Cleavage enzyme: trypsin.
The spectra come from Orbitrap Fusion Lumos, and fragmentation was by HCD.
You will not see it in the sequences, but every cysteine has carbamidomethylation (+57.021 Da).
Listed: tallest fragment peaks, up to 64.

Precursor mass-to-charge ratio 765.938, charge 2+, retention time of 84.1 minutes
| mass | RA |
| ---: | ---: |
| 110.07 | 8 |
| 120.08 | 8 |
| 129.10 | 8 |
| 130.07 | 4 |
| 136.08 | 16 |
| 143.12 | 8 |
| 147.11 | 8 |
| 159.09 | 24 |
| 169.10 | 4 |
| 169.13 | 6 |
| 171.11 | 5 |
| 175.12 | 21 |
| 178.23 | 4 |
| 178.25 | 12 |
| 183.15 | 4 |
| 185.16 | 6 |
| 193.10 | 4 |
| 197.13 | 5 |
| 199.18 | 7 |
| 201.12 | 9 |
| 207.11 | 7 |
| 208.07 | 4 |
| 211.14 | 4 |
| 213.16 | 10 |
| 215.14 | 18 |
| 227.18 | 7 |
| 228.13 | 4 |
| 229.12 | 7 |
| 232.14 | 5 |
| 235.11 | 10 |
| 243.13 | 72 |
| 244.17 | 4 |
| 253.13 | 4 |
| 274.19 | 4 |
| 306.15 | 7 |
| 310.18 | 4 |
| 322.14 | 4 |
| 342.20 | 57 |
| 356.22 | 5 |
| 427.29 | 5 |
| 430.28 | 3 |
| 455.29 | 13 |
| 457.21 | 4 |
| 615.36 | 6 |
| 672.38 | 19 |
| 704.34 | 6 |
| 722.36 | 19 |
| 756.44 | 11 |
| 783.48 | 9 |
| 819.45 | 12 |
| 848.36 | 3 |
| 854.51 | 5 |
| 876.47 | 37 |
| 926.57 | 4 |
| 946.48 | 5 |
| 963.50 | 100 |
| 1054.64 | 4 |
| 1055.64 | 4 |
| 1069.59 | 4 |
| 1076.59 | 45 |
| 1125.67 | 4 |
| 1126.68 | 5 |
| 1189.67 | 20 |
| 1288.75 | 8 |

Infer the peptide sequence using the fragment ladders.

Precursor: m/z 765.938; charge: 2+; neutral mass: 1529.861 Da.

y ions: C-terminus first, starting mass water plus a proton (19.018):
y1 175.12: +156.10 = R
y2 274.19: +99.07 = V
y? 430.28: +156.09 = a gap, perhaps R, or G + V
y? 615.36: +185.08 = a gap, perhaps A + N, or G + Q
y? 672.38: +57.02 = G
y? 819.45: +147.07 = F
y? 876.47: +57.02 = G
y? 963.50: +87.03 = S
y? 1076.59: +113.09 = L/I
y? 1189.67: +113.08 = L/I
y? 1288.75: +99.08 = V
How far from the last y ion to MH+? 242.12 = a gap, perhaps E + L/I, or K + N, or N + Q

From the N-terminus, the b series, with one proton (1.007) as its origin:
b2 243.13: +242.12 = a gap, perhaps E + L/I, or K + N
b3 342.20: +99.07 = V
b4 455.29: +113.09 = L/I

So far the sequence reads <gap 242.12>VLLSGFG<gap 185.08><gap 156.09>VR, with masses in place of the unread parts. L stands for leucine or isoleucine, which have the same mass.

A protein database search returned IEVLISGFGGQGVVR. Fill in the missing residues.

Gap 242.12 -> IE (242.127)
Gap 185.08 -> GQ (185.080)
Gap 156.09 -> GV (156.090)
Peptide mass: 1529.857 Da (calculated).

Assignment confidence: firm, 99%
Annotation:
120.08 → F immonium
175.12 → y_1+
185.16 → internal VL-CO
199.18 → internal LI-CO
201.12 → internal IS
213.16 → internal VL
215.14 → a_2+
227.18 → internal LI
229.12 → internal EV
243.13 → b_2+
274.19 → y_2+
342.20 → b_3+
427.29 → a_4+
430.28 → y_4+
455.29 → b_4+
615.36 → y_6+
672.38 → y_7+
819.45 → y_8+
876.47 → y_9+
946.48 → y_10-NH3+
963.50 → y_10+
1076.59 → y_11+
1189.67 → y_12+
1288.75 → y_13+